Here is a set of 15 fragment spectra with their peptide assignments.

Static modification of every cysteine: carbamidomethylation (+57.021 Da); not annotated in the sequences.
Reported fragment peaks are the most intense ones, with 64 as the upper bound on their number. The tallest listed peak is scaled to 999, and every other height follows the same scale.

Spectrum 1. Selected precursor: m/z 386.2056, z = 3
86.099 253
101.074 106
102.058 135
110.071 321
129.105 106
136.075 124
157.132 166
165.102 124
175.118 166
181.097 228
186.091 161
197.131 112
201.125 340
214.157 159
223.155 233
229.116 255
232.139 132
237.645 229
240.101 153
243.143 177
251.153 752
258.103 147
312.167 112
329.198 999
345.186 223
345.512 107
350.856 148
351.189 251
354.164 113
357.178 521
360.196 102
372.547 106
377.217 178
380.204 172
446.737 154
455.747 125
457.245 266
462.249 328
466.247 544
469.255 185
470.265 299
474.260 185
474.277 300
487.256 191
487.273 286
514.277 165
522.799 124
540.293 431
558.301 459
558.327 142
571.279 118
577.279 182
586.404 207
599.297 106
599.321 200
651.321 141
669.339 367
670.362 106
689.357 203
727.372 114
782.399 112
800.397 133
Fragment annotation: y1+ +R at 175.118, y2+ +G at 232.139, y3+ +P at 329.198, y3++ at 165.102, y5+ +GT at 487.256, y6+ +A at 558.301, b2+ +VE at 229.116, b3+ +Q at 357.178, b4+ +I at 470.265, b5+ +E at 599.297, b7+ +AG at 727.372, y3-NH3+ at 312.167, y5-H2O+ at 469.255, y6-H2O+ at 540.293, y7-H2O+ at 669.339, y9-H2O++ at 455.747, a2+ at 201.125, precursor-H2O+++ at 380.204
Matches:
* VEQIEAGTPGR [0.99]

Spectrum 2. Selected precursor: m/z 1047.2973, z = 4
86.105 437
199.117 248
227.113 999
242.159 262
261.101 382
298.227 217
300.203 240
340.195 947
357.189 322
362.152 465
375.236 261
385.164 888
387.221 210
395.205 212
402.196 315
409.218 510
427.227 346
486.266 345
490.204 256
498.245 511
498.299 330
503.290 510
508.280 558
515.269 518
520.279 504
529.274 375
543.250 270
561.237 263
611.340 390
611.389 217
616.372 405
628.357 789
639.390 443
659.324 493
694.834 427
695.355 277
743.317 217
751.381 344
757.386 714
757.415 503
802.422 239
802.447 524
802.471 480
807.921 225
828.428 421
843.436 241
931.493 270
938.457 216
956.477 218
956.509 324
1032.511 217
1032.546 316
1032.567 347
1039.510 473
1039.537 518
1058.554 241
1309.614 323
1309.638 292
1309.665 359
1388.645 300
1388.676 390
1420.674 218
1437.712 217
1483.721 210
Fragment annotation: y4+ at 503.290, y5+ +L at 616.372, y6+ +W at 802.447, y7+ +E at 931.493, y8+ +T at 1032.546, y10+ +NY at 1309.638, y11+ +Q at 1437.712, b4+ at 515.269, b5+ +I at 628.357, b6+ +E at 757.386, b7+ +A at 828.428, b8+ +Q at 956.477, b12+ at 1388.645, y4-NH3+ at 486.266, y11-NH3+ at 1420.674, b4-NH3+ at 498.245, b9-H2O+ at 1039.537, b13-H2O+ at 1483.721
Matches:
* QLCLIEAQTMEALLALLPELSVLAQQNYTEWLQDLK [0.90]

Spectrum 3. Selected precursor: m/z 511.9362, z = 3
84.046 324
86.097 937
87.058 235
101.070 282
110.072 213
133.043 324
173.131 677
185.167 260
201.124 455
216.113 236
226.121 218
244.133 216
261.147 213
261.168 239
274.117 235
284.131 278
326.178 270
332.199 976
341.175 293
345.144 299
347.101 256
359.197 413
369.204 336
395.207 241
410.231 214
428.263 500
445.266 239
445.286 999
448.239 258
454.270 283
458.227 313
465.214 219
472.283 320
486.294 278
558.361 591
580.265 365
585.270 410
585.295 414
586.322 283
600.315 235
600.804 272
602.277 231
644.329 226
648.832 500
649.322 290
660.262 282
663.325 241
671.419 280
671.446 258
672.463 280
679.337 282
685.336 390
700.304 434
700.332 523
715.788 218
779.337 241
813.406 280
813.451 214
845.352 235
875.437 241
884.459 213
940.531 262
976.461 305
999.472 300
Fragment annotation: y3+ +ANK at 332.199, y4+ +I at 445.286, y5+ +L at 558.361, y6+ +L at 671.446, b4+ at 345.144, b5+ +L at 458.227, b7+ +SG at 602.277, y2-NH3+ at 244.133, y11-H2O++ at 586.322, b9-H2O+ at 845.352, a2+ at 101.070, int(TLSG) at 359.197, immonium L/I at 86.097, immonium C(cam) at 133.043
Matches:
* AGDTLSGTCLLIANK [0.99]

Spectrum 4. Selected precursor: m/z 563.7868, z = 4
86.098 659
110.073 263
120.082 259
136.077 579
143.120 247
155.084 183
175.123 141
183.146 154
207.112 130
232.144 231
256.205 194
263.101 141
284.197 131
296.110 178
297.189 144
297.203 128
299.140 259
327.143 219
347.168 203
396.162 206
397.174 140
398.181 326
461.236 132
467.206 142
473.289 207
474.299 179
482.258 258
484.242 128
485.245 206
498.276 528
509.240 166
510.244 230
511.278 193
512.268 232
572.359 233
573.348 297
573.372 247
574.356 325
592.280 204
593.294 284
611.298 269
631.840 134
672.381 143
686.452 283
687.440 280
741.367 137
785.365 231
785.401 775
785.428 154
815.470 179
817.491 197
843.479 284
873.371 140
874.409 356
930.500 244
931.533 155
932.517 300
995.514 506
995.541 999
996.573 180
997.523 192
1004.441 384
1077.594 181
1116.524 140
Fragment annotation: y1+ +R at 175.123, y2+ +G at 232.144, y3+ +D at 347.168, y7+ at 785.401, y9+ +PI at 995.514, y9++ at 498.276, y12++ +PGI at 631.840, y18++++ at 482.258, b2+ +YY at 327.143, b3+ +A at 398.181, y4-NH3+ at 467.206, a2+ at 299.140, immonium L/I at 86.098, immonium H at 110.073, immonium Y at 136.077
Matches:
* YYALVCYGPGIPISTLHDGR [0.90]

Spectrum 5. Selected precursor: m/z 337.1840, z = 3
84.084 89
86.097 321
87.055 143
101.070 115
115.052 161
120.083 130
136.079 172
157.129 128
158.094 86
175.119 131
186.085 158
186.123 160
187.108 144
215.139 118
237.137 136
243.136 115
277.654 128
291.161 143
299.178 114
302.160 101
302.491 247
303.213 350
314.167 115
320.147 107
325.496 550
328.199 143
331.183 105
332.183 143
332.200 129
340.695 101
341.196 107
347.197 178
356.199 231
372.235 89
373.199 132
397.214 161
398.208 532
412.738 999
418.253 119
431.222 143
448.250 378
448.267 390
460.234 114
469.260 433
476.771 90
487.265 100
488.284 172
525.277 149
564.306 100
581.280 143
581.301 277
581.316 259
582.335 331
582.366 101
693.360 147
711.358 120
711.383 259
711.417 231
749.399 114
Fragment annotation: y3+ +GQK at 332.200, y4+ +H at 469.260, y5+ +L at 582.335, y6+ +E at 711.383, y6++ at 356.199, y7++ +L at 412.738, y8++ +A at 448.250, y9++ +G at 476.771, b2+ +GG at 115.052, b3+ +A at 186.085, b4+ +L at 299.178, y6-H2O+ at 693.360, y6-H2O++ at 347.197, a2+ at 87.055, a3+ at 158.094, precursor-H2O+++ at 331.183, immonium L/I at 86.097
Matches:
* GGALELHGQK [0.95]

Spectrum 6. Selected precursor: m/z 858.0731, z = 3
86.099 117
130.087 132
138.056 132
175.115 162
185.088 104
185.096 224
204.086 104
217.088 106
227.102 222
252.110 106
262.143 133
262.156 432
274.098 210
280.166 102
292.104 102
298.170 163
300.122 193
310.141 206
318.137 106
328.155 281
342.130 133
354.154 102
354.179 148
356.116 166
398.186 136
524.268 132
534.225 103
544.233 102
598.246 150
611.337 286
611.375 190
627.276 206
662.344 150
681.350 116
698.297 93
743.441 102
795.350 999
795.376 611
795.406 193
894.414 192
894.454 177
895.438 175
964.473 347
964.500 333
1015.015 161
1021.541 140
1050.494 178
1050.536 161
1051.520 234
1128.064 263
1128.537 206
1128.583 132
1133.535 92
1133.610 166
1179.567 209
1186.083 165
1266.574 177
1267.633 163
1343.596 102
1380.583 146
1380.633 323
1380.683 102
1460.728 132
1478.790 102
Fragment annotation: y2+ +SR at 262.156, y5+ +SYD at 627.276, y6+ +A at 698.297, y7+ +P at 795.350, y7++ at 398.186, y8+ +V at 894.414, y10+ +GV at 1050.536, y11+ +E at 1179.567, y12+ +S at 1266.574, y13+ +N at 1380.633, y18++ at 964.473, y19++ +T at 1015.015, y21++ +PE at 1128.064, b5+ at 544.233, b3-H2O+ at 300.122, int(DPE) at 342.130, immonium L/I at 86.099
Matches:
* TTDPETPVTLHNSEGVVPASYDSR [0.99]

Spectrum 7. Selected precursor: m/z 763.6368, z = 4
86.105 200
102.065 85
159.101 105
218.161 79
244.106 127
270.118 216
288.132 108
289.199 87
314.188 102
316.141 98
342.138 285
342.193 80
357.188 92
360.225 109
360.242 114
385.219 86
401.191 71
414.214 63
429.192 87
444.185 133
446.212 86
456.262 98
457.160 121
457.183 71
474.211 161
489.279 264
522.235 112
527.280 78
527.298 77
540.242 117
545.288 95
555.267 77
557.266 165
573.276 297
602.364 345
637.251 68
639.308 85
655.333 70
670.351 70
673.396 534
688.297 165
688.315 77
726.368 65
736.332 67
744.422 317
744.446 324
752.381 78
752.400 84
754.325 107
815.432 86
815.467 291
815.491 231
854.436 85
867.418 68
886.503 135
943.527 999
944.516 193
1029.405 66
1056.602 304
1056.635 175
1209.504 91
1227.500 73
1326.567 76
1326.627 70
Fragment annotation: y4+ at 360.225, y7+ +AIE at 673.396, y8+ +A at 744.422, y9+ +A at 815.467, y10+ +A at 886.503, y11+ +G at 943.527, y12+ +L at 1056.602, b5+ at 573.276, b6+ +D at 688.297, b9+ +PED at 1029.405, b11+ +PT at 1227.500, b12+ +V at 1326.567, b5-H2O+ at 555.267, b11-H2O+ at 1209.504, int(DPED) at 457.160
Matches:
* GTEWVDPEDPTVIAENELLGAAAAIEAAAK [0.90]

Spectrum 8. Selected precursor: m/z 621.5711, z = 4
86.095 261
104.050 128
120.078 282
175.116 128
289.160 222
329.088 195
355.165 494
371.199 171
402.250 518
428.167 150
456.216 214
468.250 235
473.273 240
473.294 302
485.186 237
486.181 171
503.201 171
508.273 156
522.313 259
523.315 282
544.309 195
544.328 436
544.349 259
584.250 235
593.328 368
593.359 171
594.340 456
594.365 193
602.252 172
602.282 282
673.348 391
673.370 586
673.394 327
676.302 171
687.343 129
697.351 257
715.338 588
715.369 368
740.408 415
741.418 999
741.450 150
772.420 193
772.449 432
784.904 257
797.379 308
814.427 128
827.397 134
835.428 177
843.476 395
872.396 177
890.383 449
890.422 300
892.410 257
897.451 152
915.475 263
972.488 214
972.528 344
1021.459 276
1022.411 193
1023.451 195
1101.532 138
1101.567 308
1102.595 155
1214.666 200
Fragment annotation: y1+ +R at 175.116, y2+ +N at 289.160, y3+ +I at 402.250, y4+ +A at 473.294, y5+ +A at 544.328, y6+ +E at 673.370, y7+ +V at 772.420, y8+ +A at 843.476, y9+ +E at 972.528, y10+ +E at 1101.567, y11+ +I at 1214.666, y14++ +PEQ at 784.904, y15++ +T at 835.428, b5+ at 503.201, b6+ +V at 602.252, b7+ +I at 715.338, b8+ +V at 814.427, b9+ +T at 915.475, b3-H2O+ at 329.088, b4-H2O+ at 428.167, b5-H2O+ at 485.186, b6-H2O+ at 584.250, b7-H2O+ at 697.351, b9-H2O+ at 897.451, int(PEQ) at 355.165, int(EQI) at 371.199, int(TPEQ) at 456.216, int(PEQI) at 468.250, immonium L/I at 86.095
Matches:
* ECGVGVIVTPEQIEEAVEAAINR [0.99]

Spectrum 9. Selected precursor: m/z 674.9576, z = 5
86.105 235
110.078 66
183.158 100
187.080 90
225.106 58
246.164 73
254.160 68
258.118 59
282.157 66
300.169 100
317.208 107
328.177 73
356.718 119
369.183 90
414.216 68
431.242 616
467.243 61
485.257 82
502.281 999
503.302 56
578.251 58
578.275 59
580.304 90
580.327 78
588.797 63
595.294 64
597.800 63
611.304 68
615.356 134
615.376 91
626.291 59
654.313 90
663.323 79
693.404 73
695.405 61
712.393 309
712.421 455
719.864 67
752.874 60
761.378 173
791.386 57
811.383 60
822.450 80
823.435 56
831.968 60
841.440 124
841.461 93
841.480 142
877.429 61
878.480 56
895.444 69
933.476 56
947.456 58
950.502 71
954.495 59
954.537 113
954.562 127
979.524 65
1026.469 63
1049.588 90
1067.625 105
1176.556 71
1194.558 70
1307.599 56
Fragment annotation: y2+ +AR at 246.164, y4+ +NA at 431.242, y5+ +A at 502.281, y6+ +L at 615.356, y7+ +P at 712.421, y7++ at 356.718, y8+ +E at 841.461, y9+ +I at 954.537, y10+ +L at 1067.625, b11++ at 597.800, b12++ +M at 663.323, b13++ +L at 719.864, y3-NH3+ at 300.169, y4-NH3+ at 414.216, y5-NH3+ at 485.257, y7-NH3+ at 695.405, y15-H2O++ at 822.450, b4-H2O+ at 369.183, b6-H2O+ at 626.291, b8-NH3+ at 811.383, b9-H2O+ at 947.456, b11-H2O++ at 588.797, b12-H2O++ at 654.313, b14-H2O++ at 761.378
Matches:
* EGISQEALHTQMLTAVQEISHLIEPLANAAR [0.90]

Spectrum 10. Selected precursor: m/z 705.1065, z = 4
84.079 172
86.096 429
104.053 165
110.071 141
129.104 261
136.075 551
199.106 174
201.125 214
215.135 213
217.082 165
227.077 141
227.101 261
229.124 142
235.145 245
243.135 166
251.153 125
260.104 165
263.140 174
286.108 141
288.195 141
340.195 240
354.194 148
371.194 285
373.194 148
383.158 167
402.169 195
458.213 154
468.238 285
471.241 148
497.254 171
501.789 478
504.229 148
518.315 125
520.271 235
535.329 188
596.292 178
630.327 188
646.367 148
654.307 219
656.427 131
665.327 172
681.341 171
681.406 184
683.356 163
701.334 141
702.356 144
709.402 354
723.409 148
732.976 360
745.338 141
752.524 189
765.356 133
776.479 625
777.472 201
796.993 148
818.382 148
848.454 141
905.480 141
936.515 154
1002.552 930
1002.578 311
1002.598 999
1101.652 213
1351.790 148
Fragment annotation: y4+ at 535.329, y6+ +LQ at 776.479, y8+ +PE at 1002.552, y8++ at 501.789, y9+ +V at 1101.652, b2+ +SL at 201.125, b7+ at 701.334, y1-H2O+ at 129.104, y5-NH3+ at 646.367, b7-H2O+ at 683.356, int(ELQ) at 371.194, int(DAQS) at 402.169, immonium L/I at 86.096, immonium Y at 136.075
Matches:
* SLDAQSVYVATDSESYVPELQQLFK [0.90]

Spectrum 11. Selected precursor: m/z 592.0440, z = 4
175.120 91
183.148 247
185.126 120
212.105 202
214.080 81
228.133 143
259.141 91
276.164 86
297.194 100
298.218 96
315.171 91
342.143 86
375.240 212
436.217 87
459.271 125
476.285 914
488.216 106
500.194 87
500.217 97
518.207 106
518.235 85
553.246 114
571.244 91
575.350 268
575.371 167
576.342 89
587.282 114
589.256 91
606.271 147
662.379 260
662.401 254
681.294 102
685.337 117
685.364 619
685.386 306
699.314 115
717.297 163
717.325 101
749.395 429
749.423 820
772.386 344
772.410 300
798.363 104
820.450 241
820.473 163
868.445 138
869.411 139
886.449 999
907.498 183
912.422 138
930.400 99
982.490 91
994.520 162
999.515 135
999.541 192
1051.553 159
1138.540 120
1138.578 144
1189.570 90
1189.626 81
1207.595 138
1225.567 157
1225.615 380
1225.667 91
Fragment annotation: y1+ +R at 175.120, y2+ +T at 276.164, y3+ +V at 375.240, y4+ +T at 476.285, y5+ +V at 575.350, y6+ +S at 662.379, y7+ +S at 749.423, y8+ +A at 820.450, y9+ +S at 907.498, y10+ +S at 994.520, y11+ +G at 1051.553, y12+ +S at 1138.578, y13+ +S at 1225.615, b8+ at 589.256, b9+ +Q at 717.325, y2-NH3+ at 259.141, y13-H2O+ at 1207.595, b3-H2O+ at 212.105, b7-H2O+ at 500.217, b8-H2O+ at 571.244, b9-H2O+ at 699.314, b10-H2O+ at 798.363, b12-H2O+ at 912.422
Matches:
* ASASGSGAQVGGPISSGSSASSVTVTR [0.99]

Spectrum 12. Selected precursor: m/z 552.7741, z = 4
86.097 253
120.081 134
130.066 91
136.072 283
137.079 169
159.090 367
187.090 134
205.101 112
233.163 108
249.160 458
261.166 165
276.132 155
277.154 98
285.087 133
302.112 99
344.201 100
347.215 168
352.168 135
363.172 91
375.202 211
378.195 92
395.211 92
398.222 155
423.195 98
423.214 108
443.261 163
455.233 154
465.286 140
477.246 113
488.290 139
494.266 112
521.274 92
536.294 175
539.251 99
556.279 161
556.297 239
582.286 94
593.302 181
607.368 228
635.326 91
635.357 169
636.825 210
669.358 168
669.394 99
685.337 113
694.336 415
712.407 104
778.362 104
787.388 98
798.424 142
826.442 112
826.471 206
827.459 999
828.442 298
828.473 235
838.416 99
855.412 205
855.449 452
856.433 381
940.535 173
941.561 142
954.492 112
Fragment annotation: y3+ +HNK at 398.222, y4+ +G at 455.233, y5+ +T at 556.279, y6+ +I at 669.358, y7+ +E at 798.424, y8+ +G at 855.449, y9+ +V at 954.492, y10++ +S at 521.274, y12++ +GS at 593.302, y13++ +S at 636.825, y14++ +D at 694.336, y15++ +W at 787.388, b2+ +FG at 205.101, b3+ +A at 276.132, b4+ +V at 375.202, b6+ +FL at 635.357, y5-NH3+ at 539.251, y8-NH3+ at 838.416, y14-H2O++ at 685.337, y15-H2O++ at 778.362, b2-H2O+ at 187.090, a6+ at 607.368, immonium L/I at 86.097, immonium F at 120.081, immonium W at 159.090
Matches:
* FGAVFLWDSGSSVGEITGHNK [0.99]

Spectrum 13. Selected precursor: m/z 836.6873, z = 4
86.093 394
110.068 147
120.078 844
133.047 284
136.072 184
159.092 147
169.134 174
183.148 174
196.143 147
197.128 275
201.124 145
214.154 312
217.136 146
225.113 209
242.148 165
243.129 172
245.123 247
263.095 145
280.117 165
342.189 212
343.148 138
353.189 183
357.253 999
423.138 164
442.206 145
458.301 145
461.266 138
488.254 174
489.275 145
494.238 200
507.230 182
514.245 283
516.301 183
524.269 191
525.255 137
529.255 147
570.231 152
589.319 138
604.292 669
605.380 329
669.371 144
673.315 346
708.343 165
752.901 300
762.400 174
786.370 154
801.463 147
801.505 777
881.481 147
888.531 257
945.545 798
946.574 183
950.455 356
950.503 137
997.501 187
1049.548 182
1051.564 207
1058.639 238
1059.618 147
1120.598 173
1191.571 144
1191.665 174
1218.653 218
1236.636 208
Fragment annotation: y3+ +PIK at 357.253, y4+ +T at 458.301, y5+ +F at 605.380, y7+ +PV at 801.505, y8+ +S at 888.531, y9+ +G at 945.545, y10+ +L at 1058.639, y11+ +C at 1218.653, b2+ +QI at 242.148, b5+ +ETG at 529.255, y20-H2O++ at 1120.598, b3-H2O+ at 353.189, b9-H2O+ at 997.501, b14-H2O++ at 752.901, b21-NH3++ at 1191.571, a2+ at 214.154, int(FDC) at 423.138, int(PFFD) at 507.230, immonium L/I at 86.093, immonium F at 120.078
Matches:
* QIETGPFLEAVSHLPPFFDCLGSPVFTPIK [0.90]

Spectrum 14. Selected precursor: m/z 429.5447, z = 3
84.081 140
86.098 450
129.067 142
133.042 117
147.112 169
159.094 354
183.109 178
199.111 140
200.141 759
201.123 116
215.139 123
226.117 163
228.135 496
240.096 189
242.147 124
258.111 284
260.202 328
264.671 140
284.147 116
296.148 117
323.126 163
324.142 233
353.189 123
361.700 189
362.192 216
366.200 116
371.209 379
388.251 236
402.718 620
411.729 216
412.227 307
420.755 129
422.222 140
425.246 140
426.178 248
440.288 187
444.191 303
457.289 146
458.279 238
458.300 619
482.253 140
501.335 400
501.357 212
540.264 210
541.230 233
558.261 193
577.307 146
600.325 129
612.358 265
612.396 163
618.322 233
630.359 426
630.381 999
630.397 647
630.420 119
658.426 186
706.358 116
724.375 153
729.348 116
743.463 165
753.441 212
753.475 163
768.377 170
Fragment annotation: y1+ +K at 147.112, y4+ +PTI at 458.300, y5+ +C at 618.322, y7++ +PQ at 422.222, b2+ +EQ at 258.111, b3+ +W at 444.191, b4+ +P at 541.230, y4-H2O+ at 440.288, y5-H2O+ at 600.325, y6-NH3+ at 729.348, b2-H2O+ at 240.096, b3-H2O+ at 426.178, immonium K-NH3 at 84.081, immonium L/I at 86.098, immonium C(cam) at 133.042, immonium W at 159.094
Matches:
* EQWPQCPTIK [0.99]

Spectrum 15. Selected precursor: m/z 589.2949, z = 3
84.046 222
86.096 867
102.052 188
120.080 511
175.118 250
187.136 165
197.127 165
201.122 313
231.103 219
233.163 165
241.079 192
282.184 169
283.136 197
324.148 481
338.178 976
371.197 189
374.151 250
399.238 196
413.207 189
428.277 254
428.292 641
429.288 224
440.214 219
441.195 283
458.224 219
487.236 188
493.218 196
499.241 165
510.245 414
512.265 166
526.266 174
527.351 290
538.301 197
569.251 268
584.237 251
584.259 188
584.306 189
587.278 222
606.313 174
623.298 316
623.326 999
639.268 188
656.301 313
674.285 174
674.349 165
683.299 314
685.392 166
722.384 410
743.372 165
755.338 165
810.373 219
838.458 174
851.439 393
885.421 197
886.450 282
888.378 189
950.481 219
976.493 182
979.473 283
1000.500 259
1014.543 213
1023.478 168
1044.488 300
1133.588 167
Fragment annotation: y1+ +R at 175.118, y2+ +Y at 338.178, y5+ +LGD at 623.326, y6+ +V at 722.384, y7+ +E at 851.439, y8+ +Q at 979.473, b4+ at 458.224, b5+ +E at 587.278, b9+ at 1044.488, b4-H2O+ at 440.214, b4-NH3+ at 441.195, b5-H2O+ at 569.251, b6-H2O+ at 656.301, immonium L/I at 86.096
Matches:
* QSELESIQEVLGDYR [0.99]

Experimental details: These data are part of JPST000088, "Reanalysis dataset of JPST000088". Organism of origin: Homo sapiens. Proteolysis was carried out with trypsin. Spectra from TripleTOF 5600.